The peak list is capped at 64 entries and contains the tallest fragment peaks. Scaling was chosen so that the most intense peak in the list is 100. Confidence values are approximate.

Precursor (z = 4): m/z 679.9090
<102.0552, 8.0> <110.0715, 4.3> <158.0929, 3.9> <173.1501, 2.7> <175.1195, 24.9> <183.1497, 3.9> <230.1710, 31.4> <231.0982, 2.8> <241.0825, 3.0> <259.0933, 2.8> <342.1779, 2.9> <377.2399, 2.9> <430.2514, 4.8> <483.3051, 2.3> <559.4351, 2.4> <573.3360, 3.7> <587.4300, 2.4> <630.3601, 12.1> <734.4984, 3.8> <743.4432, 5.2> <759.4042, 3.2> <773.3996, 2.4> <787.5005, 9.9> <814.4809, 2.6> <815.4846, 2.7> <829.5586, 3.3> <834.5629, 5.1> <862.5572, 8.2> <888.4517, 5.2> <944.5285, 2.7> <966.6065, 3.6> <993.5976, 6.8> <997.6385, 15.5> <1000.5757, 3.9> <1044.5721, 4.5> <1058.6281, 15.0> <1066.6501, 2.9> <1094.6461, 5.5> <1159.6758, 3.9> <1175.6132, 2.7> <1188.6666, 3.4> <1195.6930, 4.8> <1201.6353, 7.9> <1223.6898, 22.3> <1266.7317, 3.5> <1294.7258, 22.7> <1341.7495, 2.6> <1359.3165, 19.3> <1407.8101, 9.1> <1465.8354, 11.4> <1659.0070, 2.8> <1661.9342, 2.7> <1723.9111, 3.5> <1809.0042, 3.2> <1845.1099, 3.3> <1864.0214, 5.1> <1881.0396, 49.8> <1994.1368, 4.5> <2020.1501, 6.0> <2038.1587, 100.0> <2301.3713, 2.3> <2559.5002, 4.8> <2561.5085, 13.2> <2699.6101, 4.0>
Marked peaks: 230.1710 [whole tag], 175.1195 [y1], 1058.6281 [b5], 102.0552 [imm. E], 1159.6758 [b6], 1000.5757 [y8], 158.0929 [y1-NH3], 829.5586 [b3], 1845.1099 [b10], 1659.0070 [y12], 559.4351 [a1], 587.4300 [b1], 2301.3713 [b14]
Proposed peptides:
1. [TMT6plex]-K[TMT6plex]LENDTISK[TMT6plex]QLTLEQLR	highly likely, 90%
Modifications: a TMT 6/10/11-plex tag on the N-terminus, a TMT 6/10/11-plex tag on K1 and a TMT 6/10/11-plex tag on K9 | Chemical formula: C111[13C]12H213N28[15N]3O36 | Calculated mass: 2715.6103 Da | Intensity explained: 19% | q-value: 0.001 | Stretches of unproven order: L2-E3, N4-D5, I7-K9, L11-E14, Q15-L16

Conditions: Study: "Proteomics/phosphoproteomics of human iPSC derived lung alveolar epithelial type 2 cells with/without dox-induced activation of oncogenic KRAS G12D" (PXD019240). Derived from Homo sapiens. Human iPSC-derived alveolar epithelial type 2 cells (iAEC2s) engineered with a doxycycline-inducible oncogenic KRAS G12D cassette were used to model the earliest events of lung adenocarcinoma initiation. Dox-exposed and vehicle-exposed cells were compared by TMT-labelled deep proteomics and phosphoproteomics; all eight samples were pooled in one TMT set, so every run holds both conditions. Recorded for this sample: strain: iPSC line with NKX2-1 GFP and SFTPC tdTomato reporters; material: iPSC-derived alveolar epithelial type 2 cells; genotype: doxycycline-inducible KRAS G12D in AAVS1; extract: whole proteome; tmt mix: doxycycline vs vehicle. Digested with trypsin. What were the spectra measured on? Q Exactive HF-X. The peak lists were processed by MaxQuant, which moves fragments of known charge to their 1+ m/z.